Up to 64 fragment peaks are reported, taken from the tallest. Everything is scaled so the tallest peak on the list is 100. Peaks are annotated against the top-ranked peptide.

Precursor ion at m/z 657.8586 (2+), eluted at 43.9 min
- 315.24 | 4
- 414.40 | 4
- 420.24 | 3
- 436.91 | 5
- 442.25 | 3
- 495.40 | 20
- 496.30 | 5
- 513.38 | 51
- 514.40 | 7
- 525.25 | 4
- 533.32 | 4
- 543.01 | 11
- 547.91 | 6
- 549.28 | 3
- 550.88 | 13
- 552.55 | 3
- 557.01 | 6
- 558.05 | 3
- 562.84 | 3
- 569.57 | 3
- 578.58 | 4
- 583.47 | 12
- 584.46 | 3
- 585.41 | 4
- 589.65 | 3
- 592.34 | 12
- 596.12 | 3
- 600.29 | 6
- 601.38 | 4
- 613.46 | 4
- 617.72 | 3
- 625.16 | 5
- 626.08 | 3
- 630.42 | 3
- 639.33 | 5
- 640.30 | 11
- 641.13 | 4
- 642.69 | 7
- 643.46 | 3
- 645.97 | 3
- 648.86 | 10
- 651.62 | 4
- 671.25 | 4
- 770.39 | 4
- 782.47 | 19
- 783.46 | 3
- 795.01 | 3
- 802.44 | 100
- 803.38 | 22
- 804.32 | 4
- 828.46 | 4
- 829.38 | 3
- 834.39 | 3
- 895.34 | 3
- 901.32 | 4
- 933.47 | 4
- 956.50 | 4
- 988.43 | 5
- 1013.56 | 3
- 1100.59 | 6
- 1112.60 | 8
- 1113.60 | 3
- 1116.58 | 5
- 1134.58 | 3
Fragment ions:
* 802.44 = y8
* 988.43 = y10
* 1116.58 = y11
* 513.38 = b5
* 956.50 = b9
* 1013.56 = b10
* 1112.60 = b11
* 495.40 = b5-18
* 583.47 = b12-18^2
* 592.34 = b6-18 or b12^2
* 648.86 = prec-18^2
* 514.40 = b5 M+1
* 803.38 = y8 M+1
* 1113.60 = b11 M+1
Sequence: VVKSVPGC[Carbamidomethyl]EGVAL
Assignment confidence: secure
Modified residues: carbamidomethylation on C8
Calculated mass: 1313.7013 Da
Explained intensity: 54%
Backbone bonds with an ion: 6 of 12
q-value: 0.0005
Protein's organism: Homo sapiens
Residues the ladder does not order: S4-V5, P6-E9, A12-L13

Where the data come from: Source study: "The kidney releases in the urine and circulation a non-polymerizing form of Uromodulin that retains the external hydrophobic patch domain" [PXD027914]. Sample from Homo sapiens. The digest was prepared with chymotrypsin. Peptides were fragmented with CID. The fragment scans are low resolution (about ±0.5 m/z).